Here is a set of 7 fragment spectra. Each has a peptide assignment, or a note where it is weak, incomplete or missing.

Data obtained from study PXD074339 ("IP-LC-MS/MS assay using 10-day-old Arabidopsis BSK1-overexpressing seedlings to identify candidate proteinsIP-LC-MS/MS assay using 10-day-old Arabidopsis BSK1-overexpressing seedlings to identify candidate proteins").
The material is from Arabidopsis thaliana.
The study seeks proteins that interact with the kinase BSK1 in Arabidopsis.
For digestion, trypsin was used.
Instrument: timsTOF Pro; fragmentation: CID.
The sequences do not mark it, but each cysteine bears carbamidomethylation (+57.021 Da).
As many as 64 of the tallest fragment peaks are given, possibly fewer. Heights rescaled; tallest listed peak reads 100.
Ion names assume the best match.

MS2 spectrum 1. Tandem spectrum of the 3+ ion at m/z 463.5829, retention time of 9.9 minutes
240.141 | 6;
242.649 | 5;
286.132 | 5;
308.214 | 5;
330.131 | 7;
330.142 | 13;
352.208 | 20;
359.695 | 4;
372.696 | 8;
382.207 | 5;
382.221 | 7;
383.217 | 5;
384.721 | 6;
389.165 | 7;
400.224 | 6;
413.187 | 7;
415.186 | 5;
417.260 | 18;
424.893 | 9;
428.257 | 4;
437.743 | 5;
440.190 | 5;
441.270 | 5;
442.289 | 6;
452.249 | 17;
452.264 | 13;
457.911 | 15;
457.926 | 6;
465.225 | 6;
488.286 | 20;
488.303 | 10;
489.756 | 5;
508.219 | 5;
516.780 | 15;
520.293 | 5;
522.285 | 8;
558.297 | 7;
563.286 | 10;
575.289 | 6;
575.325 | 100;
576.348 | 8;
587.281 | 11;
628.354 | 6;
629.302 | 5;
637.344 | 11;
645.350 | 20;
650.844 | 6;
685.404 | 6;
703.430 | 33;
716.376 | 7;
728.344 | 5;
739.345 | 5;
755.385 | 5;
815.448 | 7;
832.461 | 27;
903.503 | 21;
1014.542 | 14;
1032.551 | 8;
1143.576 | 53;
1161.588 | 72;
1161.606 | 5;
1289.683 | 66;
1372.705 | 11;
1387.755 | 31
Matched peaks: 330.131 internal-EEA, 352.208 y6++, 400.224 y3-NH3, 452.249 y8++, 457.911 parent-NH3+++, 488.286 y4, 516.780 y9++, 558.297 y5-NH3, 575.325 y5, 645.350 y11++, 685.404 y6-H2O, 703.430 y6, 815.448 y7-NH3, 832.461 y7, 903.503 y8, 1014.542 y9-H2O, 1032.551 y9, 1143.576 y10-H2O, 1161.588 y10, 1289.683 y11
Possible peptides:
  VKEEAEKSALER, probability 99%
PTMs: none | Precursor error: -2.8 ppm | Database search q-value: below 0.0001 | Protein: Obg-like ATPase 1 (ENGD-2, F4I3J0) | Residues the ladder does not order: A9-R12

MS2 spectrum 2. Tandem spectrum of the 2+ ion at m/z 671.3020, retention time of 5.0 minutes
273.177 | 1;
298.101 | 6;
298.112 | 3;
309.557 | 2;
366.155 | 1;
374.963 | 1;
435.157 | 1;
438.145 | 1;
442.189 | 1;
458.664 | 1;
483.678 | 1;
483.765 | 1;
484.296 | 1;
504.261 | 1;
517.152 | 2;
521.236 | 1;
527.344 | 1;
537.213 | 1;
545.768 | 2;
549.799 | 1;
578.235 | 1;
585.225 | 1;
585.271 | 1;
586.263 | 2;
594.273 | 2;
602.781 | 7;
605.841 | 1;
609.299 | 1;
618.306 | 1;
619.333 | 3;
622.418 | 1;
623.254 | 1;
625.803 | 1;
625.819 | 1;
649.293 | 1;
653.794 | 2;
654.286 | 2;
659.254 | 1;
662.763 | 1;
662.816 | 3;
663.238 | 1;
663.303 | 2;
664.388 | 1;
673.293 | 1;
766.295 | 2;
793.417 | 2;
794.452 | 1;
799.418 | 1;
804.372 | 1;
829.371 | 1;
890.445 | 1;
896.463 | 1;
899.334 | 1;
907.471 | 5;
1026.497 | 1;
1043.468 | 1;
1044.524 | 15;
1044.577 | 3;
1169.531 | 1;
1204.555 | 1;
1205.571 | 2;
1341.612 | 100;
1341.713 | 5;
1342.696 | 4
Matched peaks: 298.101 b2, 594.273 y10-NH3++, 602.781 y10++, 793.417 y7, 1044.524 y9, 1204.555 y10, 1341.612 parent
Possible peptides:
  HCHNESTSTLR, probability 90%
PTMs: only the fixed ones | Precursor error: +0.2 ppm | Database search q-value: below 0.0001 | Residues the ladder does not order: H3-N4, E5-R11

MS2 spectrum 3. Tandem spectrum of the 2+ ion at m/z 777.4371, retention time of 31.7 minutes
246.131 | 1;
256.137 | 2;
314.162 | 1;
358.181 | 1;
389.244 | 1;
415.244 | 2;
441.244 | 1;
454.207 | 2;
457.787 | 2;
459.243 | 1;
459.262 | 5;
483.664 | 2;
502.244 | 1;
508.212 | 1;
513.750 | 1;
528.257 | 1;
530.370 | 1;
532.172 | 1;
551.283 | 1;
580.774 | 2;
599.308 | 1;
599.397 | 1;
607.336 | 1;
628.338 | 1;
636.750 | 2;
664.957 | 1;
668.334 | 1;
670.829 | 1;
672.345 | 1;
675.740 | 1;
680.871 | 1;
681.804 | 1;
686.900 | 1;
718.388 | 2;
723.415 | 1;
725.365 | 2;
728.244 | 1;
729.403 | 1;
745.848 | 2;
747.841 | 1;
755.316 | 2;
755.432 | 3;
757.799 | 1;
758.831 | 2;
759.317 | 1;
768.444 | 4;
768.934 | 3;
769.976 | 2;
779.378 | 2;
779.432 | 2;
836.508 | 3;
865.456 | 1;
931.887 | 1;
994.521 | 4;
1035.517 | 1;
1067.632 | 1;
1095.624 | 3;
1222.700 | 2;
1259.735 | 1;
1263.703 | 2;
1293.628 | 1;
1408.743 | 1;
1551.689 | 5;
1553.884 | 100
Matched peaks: 441.244 y5-H2O, 459.262 y5, 599.308 y7-H2O, 723.415 b6, 768.444 parent-H2O++, 768.934 parent-NH3++, 836.508 b7, 1095.624 b10
Possible peptides:
  ERPNLLITGTPGTGK, probability 60%

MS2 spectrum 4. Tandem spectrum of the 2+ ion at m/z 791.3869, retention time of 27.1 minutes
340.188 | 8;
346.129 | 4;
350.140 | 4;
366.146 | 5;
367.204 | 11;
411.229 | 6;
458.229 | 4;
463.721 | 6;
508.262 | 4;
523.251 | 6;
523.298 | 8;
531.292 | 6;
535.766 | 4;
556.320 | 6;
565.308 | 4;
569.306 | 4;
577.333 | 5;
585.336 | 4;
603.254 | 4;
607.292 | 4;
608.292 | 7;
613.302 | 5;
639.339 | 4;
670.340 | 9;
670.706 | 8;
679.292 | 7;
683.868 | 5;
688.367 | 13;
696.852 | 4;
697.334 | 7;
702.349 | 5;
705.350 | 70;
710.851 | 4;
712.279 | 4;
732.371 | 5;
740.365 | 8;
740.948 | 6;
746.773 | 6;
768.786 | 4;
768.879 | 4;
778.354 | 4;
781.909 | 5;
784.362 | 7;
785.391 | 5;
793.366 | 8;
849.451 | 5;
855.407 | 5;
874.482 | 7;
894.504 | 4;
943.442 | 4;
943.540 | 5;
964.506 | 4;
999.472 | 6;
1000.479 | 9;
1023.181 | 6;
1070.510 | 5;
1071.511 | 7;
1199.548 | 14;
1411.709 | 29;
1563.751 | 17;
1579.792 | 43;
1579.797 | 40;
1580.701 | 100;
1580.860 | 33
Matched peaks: 367.204 y3, 523.298 y5, 565.308 b6-H2O, 705.350 y14++, 855.407 y8, 999.472 y10, 1070.510 y11, 1199.548 y12
Possible peptides:
  TAPLEAGSACTGVYGK, probability 90%
PTMs: only the fixed ones | Precursor error: +5.6 ppm | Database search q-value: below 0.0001 | Residues the ladder does not order: T1-A2, P3-L4, G7-S8, A9-T11, G12-V13, Y14-K16

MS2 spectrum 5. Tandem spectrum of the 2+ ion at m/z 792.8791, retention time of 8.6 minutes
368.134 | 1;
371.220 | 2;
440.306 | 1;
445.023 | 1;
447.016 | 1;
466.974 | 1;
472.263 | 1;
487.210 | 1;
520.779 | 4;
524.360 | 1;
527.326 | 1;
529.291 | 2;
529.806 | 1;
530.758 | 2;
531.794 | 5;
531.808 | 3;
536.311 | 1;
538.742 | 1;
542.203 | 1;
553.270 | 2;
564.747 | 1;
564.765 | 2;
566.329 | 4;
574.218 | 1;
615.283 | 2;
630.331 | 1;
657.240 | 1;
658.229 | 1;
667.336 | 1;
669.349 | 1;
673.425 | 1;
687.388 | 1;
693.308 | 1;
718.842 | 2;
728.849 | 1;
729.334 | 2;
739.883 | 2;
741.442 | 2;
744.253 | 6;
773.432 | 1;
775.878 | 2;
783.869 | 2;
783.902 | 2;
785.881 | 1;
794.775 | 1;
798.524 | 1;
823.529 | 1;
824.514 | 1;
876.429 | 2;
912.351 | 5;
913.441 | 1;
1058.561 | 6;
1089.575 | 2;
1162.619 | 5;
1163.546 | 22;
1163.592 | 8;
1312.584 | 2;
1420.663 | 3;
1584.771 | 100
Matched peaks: 673.425 y6, 744.253 b7, 783.869 parent-H2O++, 912.351 b9
Possible peptides:
  HDDSSDSPAPVTTKK, probability 60%

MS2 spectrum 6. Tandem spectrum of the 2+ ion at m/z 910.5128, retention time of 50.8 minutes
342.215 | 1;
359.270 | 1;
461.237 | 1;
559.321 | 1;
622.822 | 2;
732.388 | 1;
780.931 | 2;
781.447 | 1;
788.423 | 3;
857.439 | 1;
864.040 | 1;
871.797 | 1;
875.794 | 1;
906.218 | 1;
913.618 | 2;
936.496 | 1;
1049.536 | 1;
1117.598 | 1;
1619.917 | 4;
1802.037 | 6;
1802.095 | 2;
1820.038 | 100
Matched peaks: 359.270 y3, 780.931 b14++, 1049.536 b9, 1619.917 y14
Possible peptides:
  TVTEKDFLDAVNKVIK, probability 90%
PTMs: none | Precursor error: +1.1 ppm | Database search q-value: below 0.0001 | Protein: 26S proteasome regulatory subunit 7 homolog A (RPT1A, Q9SSB5) | Residues the ladder does not order: T1-V2, T3-D9, A10-K13, I15-K16

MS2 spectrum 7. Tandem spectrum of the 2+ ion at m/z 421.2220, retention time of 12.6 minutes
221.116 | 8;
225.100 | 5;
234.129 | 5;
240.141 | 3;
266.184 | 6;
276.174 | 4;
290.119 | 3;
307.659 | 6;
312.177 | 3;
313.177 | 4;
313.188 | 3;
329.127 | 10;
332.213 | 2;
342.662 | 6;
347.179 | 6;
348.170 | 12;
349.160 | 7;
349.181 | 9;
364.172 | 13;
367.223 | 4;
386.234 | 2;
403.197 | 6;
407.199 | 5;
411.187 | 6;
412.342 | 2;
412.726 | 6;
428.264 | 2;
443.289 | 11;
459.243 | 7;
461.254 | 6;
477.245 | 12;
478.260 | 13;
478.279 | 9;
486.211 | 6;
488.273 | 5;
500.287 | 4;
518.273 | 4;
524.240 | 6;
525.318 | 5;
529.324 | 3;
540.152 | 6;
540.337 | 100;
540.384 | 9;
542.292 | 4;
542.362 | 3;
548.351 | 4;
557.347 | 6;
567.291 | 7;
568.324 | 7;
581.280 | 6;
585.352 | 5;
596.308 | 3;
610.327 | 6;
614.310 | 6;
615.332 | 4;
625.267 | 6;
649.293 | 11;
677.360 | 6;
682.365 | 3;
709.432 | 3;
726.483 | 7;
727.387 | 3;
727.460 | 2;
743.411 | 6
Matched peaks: 307.659 y5++, 347.179 b3-H2O, 348.170 b6++, 459.243 y4-H2O, 461.254 b4-NH3, 477.245 y4, 478.279 b4, 614.310 y5, 727.387 y6
Possible peptides:
  NLHLCGK, probability 98%
PTMs: only the fixed ones | Precursor error: +2.2 ppm | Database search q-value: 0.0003 | Protein: (thale cress) hypothetical protein (At5g41050, A0A178UR30) | Residues the ladder does not order: C5-G6